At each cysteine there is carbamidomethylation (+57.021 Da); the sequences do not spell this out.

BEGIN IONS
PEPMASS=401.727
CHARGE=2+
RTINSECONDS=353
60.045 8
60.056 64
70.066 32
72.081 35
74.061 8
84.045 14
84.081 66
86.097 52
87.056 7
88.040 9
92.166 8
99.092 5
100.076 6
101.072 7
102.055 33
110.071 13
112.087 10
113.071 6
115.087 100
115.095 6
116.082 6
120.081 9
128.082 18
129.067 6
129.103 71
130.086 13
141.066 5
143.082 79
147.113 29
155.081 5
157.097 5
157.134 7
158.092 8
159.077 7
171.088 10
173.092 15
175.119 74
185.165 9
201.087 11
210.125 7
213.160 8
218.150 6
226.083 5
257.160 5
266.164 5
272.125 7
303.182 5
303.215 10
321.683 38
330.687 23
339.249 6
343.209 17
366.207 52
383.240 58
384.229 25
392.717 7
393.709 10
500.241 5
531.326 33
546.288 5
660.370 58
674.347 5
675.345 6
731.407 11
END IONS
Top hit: AAEEVKR - good, 95%
Mods: none; Elemental formula: C33H59N11O12; Monoisotopic mass: 801.4345 Da; Intensity explained: 54%; Cleavages seen: 5 of 6; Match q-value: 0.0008; Species: Mus musculus; Observed mass: 801.439 Da; Residues whose order the peaks leave open: E4-V5
Explained peaks: 72.081: imm(V), 84.045: imm(E-H2O), 84.081: imm(K-NH3), 102.055: imm(E), 112.087: imm(R-NH3), 115.087: a2, 143.082: b2, 158.092: y1-NH3, 173.092: int(AE-CO), 175.119: y1, 201.087: int(AE), 257.160: y4-H2O++, 266.164: y4++, 272.125: b3, 303.215: y2, 321.683: y5-H2O++, 330.687: y5++, 366.207: y6++, 392.717: prec-H2O++, 500.241: b5, 531.326: y4, 660.370: y5, 731.407: y6

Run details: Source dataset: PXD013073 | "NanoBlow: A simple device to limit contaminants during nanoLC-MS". The sample originates from Mus musculus. Experimental condition: material: brain tryptic digest; dose: 500 ng peptide injected. Proteins were cut into peptides with trypsin. The instrument in this experiment was Q Exactive; ions were fragmented by HCD.